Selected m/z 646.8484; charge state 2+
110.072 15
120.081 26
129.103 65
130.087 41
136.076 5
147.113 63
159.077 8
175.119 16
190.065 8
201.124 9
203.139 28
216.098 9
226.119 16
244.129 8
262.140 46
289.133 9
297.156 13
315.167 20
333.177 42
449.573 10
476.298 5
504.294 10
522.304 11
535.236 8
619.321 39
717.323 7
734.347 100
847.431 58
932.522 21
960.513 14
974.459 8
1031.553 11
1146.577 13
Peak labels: y1 at 147.11 | y2 at 262.14 | y3 at 333.18 | b4 at 504.29 | b5 at 619.32 | b6 at 734.35 | b7 at 847.43 | b8 at 960.51 | b9 at 1031.55 | b10 at 1146.58 | y1-H2O at 129.10 | y1-NH3 at 130.09 | y2-H2O at 244.13 | y3-H2O at 315.17 | b6-NH3 at 717.32 | a4 at 476.30 | a8 at 932.52 | int(SL) at 201.12 | F immonium at 120.08
Peptide matches:
  RSLFN(deam)DLIADK - 99%
Mods: deamidation on N5; Monoisotopic mass: 1291.6772 Da; Share of listed intensity explained: 79%; Backbone bonds with an ion: 7 of 10; Source protein: Alpha-2-macroglobulin (A2M, F6QAD8); Taxon: Equus caballus; Measured neutral mass: 1291.682 Da; Order not fixed by the main ion series: R1-F4

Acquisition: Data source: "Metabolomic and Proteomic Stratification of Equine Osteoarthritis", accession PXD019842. The analysed material came from Equus caballus. Experimental condition: material: synovial fluid; extract: ProteoMiner depleted. Digested with trypsin. Spectra from Q Exactive.